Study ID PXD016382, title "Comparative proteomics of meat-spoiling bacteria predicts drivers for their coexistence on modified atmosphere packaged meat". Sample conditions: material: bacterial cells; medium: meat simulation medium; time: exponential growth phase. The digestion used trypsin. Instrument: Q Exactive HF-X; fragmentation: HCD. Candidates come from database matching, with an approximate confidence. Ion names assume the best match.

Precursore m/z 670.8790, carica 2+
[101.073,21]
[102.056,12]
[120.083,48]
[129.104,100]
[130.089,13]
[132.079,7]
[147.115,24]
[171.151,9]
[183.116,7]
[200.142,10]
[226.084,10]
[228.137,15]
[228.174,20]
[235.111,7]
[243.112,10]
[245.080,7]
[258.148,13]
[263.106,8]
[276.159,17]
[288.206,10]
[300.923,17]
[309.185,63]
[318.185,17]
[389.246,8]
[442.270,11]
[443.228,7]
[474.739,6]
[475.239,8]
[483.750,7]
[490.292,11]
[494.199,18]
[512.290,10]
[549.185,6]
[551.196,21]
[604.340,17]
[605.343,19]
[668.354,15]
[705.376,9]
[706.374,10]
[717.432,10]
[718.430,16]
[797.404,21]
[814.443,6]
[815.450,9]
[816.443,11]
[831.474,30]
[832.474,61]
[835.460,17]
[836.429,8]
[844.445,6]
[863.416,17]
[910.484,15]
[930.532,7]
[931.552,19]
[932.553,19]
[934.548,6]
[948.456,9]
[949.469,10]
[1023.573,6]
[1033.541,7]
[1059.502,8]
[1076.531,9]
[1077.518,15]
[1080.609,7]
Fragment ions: {"immonium E": 102.056, "immonium F": 120.083, "y2": 288.206, "b3": 318.185, "y8^2+": 512.290, "y5": 668.354, "y6": 797.404, "y7": 910.484, "y8": 1023.573}
Sequence: FGLLIEHENIR (high)
Theoretical neutral mass: 1339.7248 Da
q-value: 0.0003
Measured neutral mass: 1339.743 Da